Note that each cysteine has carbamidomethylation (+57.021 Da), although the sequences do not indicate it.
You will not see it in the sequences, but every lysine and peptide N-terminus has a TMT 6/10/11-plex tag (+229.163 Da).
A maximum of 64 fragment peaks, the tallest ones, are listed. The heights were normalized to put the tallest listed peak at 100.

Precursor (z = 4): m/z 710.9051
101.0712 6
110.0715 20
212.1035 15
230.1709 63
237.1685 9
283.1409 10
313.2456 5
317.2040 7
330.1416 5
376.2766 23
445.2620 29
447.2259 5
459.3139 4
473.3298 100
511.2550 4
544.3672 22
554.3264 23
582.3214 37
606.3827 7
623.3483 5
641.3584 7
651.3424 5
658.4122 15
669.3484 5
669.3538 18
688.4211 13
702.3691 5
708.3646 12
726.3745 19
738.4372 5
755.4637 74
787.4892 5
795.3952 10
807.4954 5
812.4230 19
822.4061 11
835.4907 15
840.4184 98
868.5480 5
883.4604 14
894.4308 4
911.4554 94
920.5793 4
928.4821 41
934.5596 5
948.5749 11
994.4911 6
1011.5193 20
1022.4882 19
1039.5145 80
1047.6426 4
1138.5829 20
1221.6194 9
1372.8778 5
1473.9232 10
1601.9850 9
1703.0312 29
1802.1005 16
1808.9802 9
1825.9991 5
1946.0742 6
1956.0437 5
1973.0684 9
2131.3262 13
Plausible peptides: {"SQHSGNAQVTQTKFLPNAPK": "99%"}
Modified residues: only the fixed ones
Chemical formula: C117[13C]12H209N32[15N]3O36
Calculated monoisotopic mass: 2839.5913 Da
Mass error: -0.0 ppm
Backbone bonds with an ion: 19 of 19
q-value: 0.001
Species: Homo sapiens
Order not fixed by the main ion series: none
Explained peaks:
376.2766 y1+ +K
473.3298 y2+ +P
237.1685 y2++
544.3672 y3+ +A
658.4122 y4+ +N
755.4637 y5+ +P
868.5480 y6+ +L
1372.8778 y8+ +KF
1473.9232 y9+ +T
1601.9850 y10+ +Q
1703.0312 y11+ +T
1802.1005 y12+ +V
317.2040 b1+ +S
445.2620 b2+ +Q
582.3214 b3+ +H
669.3538 b4+ +S
726.3745 b5+ +G
840.4184 b6+ +N
911.4554 b7+ +A
1039.5145 b8+ +Q
1138.5829 b9+ +V
1825.9991 b13+
1973.0684 b14+ +F
738.4372 y5-NH3+
651.3424 b4-H2O+
708.3646 b5-H2O+
822.4061 b6-H2O+
894.4308 b7-NH3+
447.2259 b7-H2O++
1022.4882 b8-NH3+
511.2550 b8-H2O++
1221.6194 b10-H2O+
1808.9802 b13-NH3+
1956.0437 b14-NH3+
554.3264 a3+
641.3584 a4+
812.4230 a6+
883.4604 a7+
1011.5193 a8+
212.1035 internal PN
283.1409 internal PNA
330.1416 internal SGNA
459.3139 internal TK
606.3827 internal TKF
688.4211 internal TQTK
101.0712 Q immonium
110.0715 H immonium
230.1709 tag ion

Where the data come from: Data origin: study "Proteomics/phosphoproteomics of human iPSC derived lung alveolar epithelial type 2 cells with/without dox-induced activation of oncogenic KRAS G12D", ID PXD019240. Sample from Homo sapiens. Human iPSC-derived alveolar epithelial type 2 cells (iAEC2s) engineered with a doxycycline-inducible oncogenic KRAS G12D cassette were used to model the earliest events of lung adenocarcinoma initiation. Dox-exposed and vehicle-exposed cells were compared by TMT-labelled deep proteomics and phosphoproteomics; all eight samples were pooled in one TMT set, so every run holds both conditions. The sample: strain: iPSC line with NKX2-1 GFP and SFTPC tdTomato reporters; material: iPSC-derived alveolar epithelial type 2 cells; genotype: doxycycline-inducible KRAS G12D in AAVS1; extract: whole proteome; tmt mix: doxycycline vs vehicle. The peptides result from digestion with trypsin. Spectra from Q Exactive HF-X. The peak lists were processed by MaxQuant, which moves fragments of known charge to their 1+ m/z.